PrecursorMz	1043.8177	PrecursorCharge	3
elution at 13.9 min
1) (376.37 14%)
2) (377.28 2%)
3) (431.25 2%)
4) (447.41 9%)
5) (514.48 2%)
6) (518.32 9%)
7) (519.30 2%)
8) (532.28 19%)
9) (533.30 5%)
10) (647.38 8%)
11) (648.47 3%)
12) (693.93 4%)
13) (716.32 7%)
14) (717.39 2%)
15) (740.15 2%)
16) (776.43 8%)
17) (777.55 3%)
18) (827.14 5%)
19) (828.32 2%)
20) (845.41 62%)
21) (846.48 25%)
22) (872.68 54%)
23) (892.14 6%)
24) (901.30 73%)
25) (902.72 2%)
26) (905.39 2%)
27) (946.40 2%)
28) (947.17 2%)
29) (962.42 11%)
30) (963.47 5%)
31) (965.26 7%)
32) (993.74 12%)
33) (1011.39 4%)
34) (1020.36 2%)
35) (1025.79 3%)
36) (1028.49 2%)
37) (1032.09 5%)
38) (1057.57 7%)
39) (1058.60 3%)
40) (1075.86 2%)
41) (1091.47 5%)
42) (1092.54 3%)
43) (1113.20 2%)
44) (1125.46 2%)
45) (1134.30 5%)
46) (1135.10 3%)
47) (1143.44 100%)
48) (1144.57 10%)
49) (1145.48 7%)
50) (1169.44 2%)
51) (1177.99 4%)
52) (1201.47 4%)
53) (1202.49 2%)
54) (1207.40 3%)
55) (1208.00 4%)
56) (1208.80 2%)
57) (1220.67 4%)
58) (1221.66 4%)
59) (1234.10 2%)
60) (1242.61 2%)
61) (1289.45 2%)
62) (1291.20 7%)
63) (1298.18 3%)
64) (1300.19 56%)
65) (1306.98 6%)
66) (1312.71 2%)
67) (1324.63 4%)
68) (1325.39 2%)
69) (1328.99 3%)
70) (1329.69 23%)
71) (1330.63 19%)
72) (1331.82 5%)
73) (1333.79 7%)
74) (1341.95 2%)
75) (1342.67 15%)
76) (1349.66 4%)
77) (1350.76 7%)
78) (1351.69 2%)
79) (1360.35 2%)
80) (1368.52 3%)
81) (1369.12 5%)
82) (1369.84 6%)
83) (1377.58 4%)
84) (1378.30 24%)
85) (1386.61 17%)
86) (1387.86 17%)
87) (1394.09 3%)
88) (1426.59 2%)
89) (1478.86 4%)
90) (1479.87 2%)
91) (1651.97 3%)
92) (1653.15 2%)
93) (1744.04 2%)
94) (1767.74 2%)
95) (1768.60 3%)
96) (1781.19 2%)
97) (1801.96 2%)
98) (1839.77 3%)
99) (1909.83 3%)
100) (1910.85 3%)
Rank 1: (+229.16)-NSTPSEPDSGQGPPAEEEEGEEEAAK(+229.16)
Probability correct: 99%
Modified residues: a TMT 6/10/11-plex tag on the N-terminus and a TMT 6/10/11-plex tag on K26
Error: +0.0 ppm
Bond coverage: 19 of 25
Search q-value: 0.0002
Identified fragments:
376.37	y1
377.28	y1 M+1
431.25	b2
447.41	y2
518.32	y3
519.30	y3 M+1
532.28	b3
533.30	b3 M+1
647.38	y4
648.47	y4 M+1
716.32	b5
717.39	b5 M+1
776.43	y5
777.55	y5 M+1
845.41	b6
846.48	b6 M+1
872.68	y14++
901.30	y15++
905.39	y6
946.40	b17-H2O++
962.42	y7
963.47	y7 M+1
993.74	y17++
1057.57	b8
1058.60	b8 M+1
1091.47	y8
1092.54	y8 M+1
1113.20	b20++
1143.44	y20++
1201.47	b10
1202.49	b10 M+1
1220.67	y9
1329.69	b11
1330.63	b11 M+1
1349.66	y10
1377.58	b25++
1386.61	b12
1909.83	b17

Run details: Sample from Mus musculus. The protease used was trypsin. Fragment spectra were generated by CID and measured on Orbitrap Fusion Lumos. Fragments were measured at unit resolution, so match them within 0.5 m/z.